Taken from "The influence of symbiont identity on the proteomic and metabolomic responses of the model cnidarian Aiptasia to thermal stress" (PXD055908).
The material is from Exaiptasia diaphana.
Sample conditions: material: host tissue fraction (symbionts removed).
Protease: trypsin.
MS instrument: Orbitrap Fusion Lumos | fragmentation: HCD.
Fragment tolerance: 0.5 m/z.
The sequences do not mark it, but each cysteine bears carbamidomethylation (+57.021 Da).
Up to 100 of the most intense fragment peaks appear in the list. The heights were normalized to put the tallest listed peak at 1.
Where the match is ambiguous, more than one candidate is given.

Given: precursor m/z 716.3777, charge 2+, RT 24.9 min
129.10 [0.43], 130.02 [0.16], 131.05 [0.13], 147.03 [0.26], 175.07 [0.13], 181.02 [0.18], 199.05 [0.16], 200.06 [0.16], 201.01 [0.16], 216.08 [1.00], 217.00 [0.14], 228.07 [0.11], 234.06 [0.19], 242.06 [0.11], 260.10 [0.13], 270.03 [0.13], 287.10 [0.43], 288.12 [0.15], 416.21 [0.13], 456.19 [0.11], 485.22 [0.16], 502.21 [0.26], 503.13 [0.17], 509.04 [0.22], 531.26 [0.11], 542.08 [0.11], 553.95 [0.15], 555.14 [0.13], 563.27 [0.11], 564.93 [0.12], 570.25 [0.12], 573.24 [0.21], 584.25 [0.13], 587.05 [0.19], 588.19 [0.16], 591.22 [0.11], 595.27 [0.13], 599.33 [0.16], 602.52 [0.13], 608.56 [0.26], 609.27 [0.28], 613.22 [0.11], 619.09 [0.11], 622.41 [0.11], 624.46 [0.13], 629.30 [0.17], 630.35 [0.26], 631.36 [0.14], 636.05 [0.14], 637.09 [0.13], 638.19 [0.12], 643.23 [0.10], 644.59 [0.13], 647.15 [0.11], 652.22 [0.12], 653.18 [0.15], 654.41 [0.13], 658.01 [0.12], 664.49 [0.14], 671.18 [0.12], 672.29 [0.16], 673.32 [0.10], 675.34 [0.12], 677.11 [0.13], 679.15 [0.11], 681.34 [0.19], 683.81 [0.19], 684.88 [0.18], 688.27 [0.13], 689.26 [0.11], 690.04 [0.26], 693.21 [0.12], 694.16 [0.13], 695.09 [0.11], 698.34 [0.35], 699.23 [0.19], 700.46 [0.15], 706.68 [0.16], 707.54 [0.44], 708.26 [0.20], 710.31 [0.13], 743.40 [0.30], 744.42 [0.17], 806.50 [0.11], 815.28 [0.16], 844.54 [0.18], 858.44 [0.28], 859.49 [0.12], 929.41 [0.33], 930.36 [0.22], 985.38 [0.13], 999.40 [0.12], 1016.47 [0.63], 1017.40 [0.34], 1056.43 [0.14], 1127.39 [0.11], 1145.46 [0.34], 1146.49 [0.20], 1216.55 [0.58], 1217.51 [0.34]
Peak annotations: 216.08 b2 | 1016.47 y9 | 1216.55 y11 | 707.54 parent-H2O(2+) | 129.10 y1-H2O | 287.10 b3 | 1017.40 y9 iso1 | 1145.46 y10 | 1217.51 y11 iso1 | 929.41 y8 | 743.40 y6 | 858.44 y7 | 630.35 y5 | 502.21 y4 | 147.03 y1 | 573.24 y10(2+) | 1146.49 y10 iso1 | 744.42 y6 iso1 | 503.13 b5 | 199.05 b2-NH3 | 485.22 y4-NH3 or b5-H2O | 631.36 y5 iso1 | 416.21 b4 | 260.10 y2 | 270.03 b3-NH3 | 859.49 y7 iso1 | 671.18 b7-H2O
Putative peptide: SQAESADLKNQIK [near certain, 99%]
Mods: none; Formula: C59H102N18O23; Source protein: Rootletin-like coiled-coil domain-containing protein (A0A913X998); Location: 1172-1184; Observed mass: 1430.741 Da